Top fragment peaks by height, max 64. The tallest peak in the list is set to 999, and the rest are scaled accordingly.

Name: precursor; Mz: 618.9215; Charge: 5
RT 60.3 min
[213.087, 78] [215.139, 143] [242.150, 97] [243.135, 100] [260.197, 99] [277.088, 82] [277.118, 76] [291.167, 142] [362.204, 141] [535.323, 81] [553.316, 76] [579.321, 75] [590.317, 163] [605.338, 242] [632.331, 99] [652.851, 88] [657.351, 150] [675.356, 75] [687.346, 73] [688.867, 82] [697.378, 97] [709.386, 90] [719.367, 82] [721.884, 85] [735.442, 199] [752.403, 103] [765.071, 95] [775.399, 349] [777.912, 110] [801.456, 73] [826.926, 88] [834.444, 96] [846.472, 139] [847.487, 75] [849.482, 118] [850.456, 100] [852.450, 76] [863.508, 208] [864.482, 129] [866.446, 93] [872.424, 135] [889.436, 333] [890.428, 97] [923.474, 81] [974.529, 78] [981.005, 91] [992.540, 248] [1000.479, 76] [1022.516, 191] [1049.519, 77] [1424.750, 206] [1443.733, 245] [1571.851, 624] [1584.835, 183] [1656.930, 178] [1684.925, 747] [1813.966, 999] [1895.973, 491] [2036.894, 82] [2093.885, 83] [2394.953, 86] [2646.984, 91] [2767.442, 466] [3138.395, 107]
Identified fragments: 1813.966 [b15], 1684.925 [b14], 1571.851 [b13], 775.399 [y8], 889.436 [y9], 605.338 [b15+++], 1424.750 [b12], 1656.930 [a14], 590.317 [y6], 215.139 [int. LE-CO], 291.167 [y3], 362.204 [y4], 872.424 [y9-NH3], 777.912 [b13-NH3++], 243.135 [int. LE], 834.444 [b21+++], 981.005 [b16++], 277.088 [int. EM(ox)], 1000.479 [y10-NH3], 277.118 [int. EF]
First choice: KTPEEKEALRLEFLEM(ox)LQNGQDLASGK - good, 90%
Calculated mass: 3089.5703 Da | Protein match: Uncharacterized protein (EMF1, A0A1D8PQ33) | Location: 245-271 | Protein's organism: Candida albicans | Order not fixed by the main ion series: K1-E12, L17-Q18, G20-Q21, D22-L23, S25-K27
Likely co-fragmented peptide: AGLEQSLFQLK/2 at m/z 617.35, with 242.150 [b3], 260.197 [y2], 535.323 [y4], 735.442 [y6], 992.540 [y8]

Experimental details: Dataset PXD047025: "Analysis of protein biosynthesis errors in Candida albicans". The origin of the sample is Candida albicans. Glass-bead lysis, then 12% SDS-PAGE with 8 gel fractions per lane and in-gel tryptic digestion. C18 nanoLC with a 92 min gradient on a Q Exactive, DDA top-10 HCD. Reinjections used exclusion lists of the most abundant peptides. Experimental condition: strain: T0; genotype: wild type; material: cells; medium: YPD; time: exponential phase (OD 1.0-1.5). Digestion: trypsin. The instrument was Q Exactive.